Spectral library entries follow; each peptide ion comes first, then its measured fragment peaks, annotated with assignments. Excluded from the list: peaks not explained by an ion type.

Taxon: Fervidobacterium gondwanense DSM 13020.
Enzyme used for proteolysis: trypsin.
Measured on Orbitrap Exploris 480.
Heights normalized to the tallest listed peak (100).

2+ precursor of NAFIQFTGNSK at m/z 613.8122
    120.081|100 "Imm-F"
    158.092|75 "a2"
    186.087|100 "b2"
    333.155|80 "b3"
    405.212|42 "y4"
    506.258|65 "y5"
    653.327|61 "y6"
    764.354|57 "y7-NH3"
    781.380|43 "y7"
    894.466|45 "y8"
    1041.544|46 "y9"
Confidence: 0.99